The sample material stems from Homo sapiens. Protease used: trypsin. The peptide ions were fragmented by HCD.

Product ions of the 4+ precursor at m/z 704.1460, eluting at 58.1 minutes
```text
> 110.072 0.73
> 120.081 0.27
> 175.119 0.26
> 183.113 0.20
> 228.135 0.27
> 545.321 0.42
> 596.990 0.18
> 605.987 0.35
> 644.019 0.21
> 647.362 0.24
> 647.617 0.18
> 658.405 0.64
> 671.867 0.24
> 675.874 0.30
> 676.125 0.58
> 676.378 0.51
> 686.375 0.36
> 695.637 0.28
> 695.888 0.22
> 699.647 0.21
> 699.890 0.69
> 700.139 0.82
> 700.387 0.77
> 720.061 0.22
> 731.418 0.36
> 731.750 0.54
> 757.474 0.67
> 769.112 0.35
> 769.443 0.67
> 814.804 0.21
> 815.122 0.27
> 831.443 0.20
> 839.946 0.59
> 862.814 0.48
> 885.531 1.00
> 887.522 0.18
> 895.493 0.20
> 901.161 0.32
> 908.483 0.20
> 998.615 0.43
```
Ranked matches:
#1 LNGSHLGSLRDLGTSLGHLQVLWLAR (confidence 0.90)
PTMs: none
Chemical formula: C125H205N39O35
Calculated mass: 2812.5460 Da
Precursor error: +3.1 ppm
Intensity explained: 82%
Backbone bonds with an ion: 12 of 25
Taxon: Homo sapiens
Ions assigned: 175.12 -> y1, 545.32 -> y4, 658.41 -> y5, 757.47 -> y6, 885.53 -> y7, 998.62 -> y8, 731.42 -> y20^3, 769.11 -> y21^3, 814.80 -> y22^3, 862.81 -> y24^3, 647.36 -> y24^4, 675.87 -> y25^4, 228.14 -> b2, 839.95 -> b17^2, 908.48 -> b18^2, 605.99 -> b18^3, 686.38 -> b20^3, 831.44 -> b17-NH3^2, 699.65 -> p-H2O^4, 699.89 -> p-NH3^4, 110.07 -> Imm-H, 647.62 -> y24^4 isotope, 676.13 -> y25^4 isotope, 676.38 -> y25^4 2nd isotope, 700.14 -> p-NH3^4 isotope, 700.39 -> p-NH3^4 2nd isotope, 731.75 -> y20^3 isotope, 769.44 -> y21^3 isotope